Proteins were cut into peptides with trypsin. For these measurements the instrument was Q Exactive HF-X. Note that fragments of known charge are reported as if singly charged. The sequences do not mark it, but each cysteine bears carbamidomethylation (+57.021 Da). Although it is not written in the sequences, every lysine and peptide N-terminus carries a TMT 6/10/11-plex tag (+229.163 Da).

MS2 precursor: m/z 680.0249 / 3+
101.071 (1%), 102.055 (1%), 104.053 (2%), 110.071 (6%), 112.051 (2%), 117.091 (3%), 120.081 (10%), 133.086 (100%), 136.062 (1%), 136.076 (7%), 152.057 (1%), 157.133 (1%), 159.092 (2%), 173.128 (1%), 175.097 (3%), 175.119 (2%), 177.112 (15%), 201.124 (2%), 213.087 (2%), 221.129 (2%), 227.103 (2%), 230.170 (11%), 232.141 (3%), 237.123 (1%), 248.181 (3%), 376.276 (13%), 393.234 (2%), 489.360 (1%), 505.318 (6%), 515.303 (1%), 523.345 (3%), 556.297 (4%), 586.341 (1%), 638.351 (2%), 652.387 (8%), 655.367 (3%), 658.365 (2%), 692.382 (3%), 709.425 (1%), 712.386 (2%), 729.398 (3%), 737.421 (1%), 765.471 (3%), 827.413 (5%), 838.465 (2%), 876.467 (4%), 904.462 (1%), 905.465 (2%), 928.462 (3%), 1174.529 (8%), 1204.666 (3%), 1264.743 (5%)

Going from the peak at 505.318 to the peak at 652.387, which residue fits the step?
Gap of 147.069 observed, consistent with residue mass 147.068 for phenylalanine (F).

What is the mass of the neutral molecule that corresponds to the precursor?
First m/z − 1.00728, then × 3: 2037.053 Da.

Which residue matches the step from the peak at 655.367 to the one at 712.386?
The gap is 57.019, which matches glycine (G), residue mass 57.021.

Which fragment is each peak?
y1 +K 376.276 | y2 +E 505.318 | y3 +F 652.387 | y4 +L 765.471 | b1 +Y 393.234 | b2 +Y 556.297 | b3 +V 655.367 | b4 +G 712.386 | b5 +D 827.413 | b6 +T 928.462 | b8 +MD 1174.529 | immonium E 102.055 | immonium M 104.053 | immonium F 120.081 | immonium Y 136.076 | intact tag 230.170

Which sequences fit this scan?
1. YYVGDTMDVLFEK (confidence 99%)

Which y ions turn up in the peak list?
y1, y2, y3 and y4.